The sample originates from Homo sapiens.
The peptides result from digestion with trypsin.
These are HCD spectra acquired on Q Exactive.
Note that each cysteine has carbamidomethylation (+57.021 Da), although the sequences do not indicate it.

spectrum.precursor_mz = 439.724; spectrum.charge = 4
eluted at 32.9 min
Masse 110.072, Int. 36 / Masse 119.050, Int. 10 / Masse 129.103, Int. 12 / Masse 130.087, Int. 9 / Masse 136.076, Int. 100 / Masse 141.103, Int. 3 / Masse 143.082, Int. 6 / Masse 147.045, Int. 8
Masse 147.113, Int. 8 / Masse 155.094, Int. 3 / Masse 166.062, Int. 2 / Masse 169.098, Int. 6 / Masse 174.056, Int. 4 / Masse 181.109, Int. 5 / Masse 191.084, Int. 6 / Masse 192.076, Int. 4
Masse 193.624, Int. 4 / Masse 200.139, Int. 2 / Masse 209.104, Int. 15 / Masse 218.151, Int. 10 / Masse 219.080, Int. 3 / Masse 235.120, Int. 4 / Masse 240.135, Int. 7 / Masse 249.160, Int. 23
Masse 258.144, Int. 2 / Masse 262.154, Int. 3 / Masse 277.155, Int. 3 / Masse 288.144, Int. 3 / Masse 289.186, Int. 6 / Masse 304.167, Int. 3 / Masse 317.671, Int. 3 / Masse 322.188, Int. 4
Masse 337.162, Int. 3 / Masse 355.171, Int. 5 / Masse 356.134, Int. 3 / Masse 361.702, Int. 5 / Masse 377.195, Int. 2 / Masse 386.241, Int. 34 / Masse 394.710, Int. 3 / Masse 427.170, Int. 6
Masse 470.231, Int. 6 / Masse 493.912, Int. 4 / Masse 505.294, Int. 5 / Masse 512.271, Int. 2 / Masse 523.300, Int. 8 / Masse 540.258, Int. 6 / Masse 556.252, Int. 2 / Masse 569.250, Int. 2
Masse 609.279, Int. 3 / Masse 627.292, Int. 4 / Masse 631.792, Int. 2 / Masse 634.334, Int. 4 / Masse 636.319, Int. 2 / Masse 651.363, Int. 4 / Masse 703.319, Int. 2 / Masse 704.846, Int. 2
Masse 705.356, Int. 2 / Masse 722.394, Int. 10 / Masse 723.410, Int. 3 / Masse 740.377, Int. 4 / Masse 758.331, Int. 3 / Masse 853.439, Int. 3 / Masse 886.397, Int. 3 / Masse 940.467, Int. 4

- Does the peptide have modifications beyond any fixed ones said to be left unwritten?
  Yes; dioxidation on W5.

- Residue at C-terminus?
  The residue is lysine (K).

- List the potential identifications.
  YLAHW[Dioxidation]LSMAQHPAAK, probability 0.90

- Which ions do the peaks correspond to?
  Y immonium = 136.076; H immonium = 110.072; y4 = 386.241; a2 = 249.160; AH internal = 209.104; y1-H2O = 129.103; y7 = 722.394; y2 = 218.151; y1-NH3 = 130.087; y5 = 523.300; y1 = 147.113; PAA internal = 240.135; PA internal = 169.098; SM-CO internal = 191.084; LAHW[Dioxidation] internal = 540.258; AA internal = 143.082; y3 = 289.186; y12+++ = 470.231; AH-CO internal = 181.109; y7++ = 361.702; HP internal = 235.120; y9 = 940.467; y13+++ = 493.912; y4++ = 193.624; LAH internal = 322.188; y6 = 651.363; y6-NH3 = 634.334; SM internal = 219.080; HW[Dioxidation] internal = 356.134; AQH internal = 337.162; y5++ = 262.154; y8 = 853.439; b2 = 277.155; y6-NH3++ = 317.671; PA-CO internal = 141.103; y11++ = 636.319; y2-H2O = 200.139; HW[Dioxidation]LS internal = 556.252; b5 = 703.319; HPAA internal = 377.195; y12++ = 704.846

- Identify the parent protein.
  Phosphoenolpyruvate carboxykinase, cytosolic [GTP] (PCK1, P35558), residues 493 to 507.

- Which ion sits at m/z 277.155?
  The ion observed at m/z 277.155 is b2. It represents the first 2 residues (YL), charge 1+.

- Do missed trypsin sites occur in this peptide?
  None present.